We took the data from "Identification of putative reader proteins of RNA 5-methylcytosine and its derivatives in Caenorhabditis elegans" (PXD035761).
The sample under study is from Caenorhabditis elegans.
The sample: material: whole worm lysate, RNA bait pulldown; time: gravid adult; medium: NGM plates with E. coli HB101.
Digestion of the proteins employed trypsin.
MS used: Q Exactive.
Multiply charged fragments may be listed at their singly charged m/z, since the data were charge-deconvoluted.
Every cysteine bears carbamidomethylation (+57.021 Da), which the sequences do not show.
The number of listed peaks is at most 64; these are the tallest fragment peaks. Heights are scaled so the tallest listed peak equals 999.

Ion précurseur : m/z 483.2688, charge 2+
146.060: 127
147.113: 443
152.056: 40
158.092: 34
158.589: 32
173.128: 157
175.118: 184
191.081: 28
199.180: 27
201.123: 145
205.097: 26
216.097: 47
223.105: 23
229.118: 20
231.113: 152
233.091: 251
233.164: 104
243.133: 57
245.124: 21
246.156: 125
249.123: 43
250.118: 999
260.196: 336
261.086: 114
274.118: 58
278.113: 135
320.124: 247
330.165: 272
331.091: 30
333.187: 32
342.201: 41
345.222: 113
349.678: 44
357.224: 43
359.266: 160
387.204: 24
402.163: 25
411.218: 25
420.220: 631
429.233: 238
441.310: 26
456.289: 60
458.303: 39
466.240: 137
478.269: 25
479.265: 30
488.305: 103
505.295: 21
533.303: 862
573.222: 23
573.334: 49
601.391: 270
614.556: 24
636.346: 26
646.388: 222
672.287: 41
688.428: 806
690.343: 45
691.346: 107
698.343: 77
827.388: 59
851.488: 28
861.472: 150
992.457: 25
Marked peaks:
y1	147.113
a2	250.118
y2	260.196
b2-NH3	261.086
b2	278.113
int(SLE)	330.165
int(LEV)	342.201
y3	359.266
int(SLEV)	429.233
y4	488.305
y5	601.391
y6	688.428
y7	851.488
Top candidate: NYSLEVIK
Reliability: 0.99
PTMs: none | Formula: C44H72N10O14 | Calculated monoisotopic mass: 964.5229 Da | Error: +0.1 ppm | Source protein: Bifunctional glyoxylate cycle protein (icl-1, Q10663) | Protein positions: 745-752 | Observed mass: 964.523 Da | Residues the ladder does not order: none